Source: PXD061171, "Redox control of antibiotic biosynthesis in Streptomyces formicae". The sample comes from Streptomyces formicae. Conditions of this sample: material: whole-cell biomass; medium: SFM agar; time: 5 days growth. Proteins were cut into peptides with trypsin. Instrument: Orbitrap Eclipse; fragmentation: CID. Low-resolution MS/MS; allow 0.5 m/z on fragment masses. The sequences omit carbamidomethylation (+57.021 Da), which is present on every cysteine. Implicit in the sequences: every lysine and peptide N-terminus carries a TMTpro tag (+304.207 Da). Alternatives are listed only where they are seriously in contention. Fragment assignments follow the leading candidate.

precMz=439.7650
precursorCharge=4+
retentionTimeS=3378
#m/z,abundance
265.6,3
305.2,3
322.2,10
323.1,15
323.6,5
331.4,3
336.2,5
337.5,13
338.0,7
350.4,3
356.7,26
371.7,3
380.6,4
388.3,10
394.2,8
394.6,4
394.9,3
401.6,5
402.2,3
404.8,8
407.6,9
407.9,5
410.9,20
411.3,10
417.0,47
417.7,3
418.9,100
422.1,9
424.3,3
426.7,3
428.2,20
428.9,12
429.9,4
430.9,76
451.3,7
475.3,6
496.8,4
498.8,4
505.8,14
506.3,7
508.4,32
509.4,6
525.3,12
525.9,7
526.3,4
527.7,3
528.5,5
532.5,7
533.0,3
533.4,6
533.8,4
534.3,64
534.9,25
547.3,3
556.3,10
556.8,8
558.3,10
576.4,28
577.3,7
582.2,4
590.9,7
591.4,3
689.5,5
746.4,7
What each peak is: 451.3 = y1, 508.4 = y2, 323.1 = y3 2+, 505.8 = y6 2+, 534.3 = y7 2+, 356.7 = y7 3+, 475.3 = b2, 576.4 = b3, 689.5 = b4, 746.4 = b5, 556.3 = b8 2+, 417.0 = b9 3+, 525.3 = y7-H2O 2+, 558.3 = b3-H2O, 428.2 = y9 3+ or y5-H2O 2+, 509.4 = y2 isotope, 577.3 = b3 isotope
Best hit: IGTIGHIDHGK
Confidence in the match: 99%
Elemental formula: C66[13C]14H132N18[15N]4O21; Calculated monoisotopic mass: 1755.0288 Da; Explained intensity: 41%; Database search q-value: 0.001; Protein match: Elongation factor Tu (tuf, A0A291QDM5); Residues: 15-25; Species: Streptomyces formicae; Neutral mass: 1755.031 Da; Termini: one end was not made by the enzyme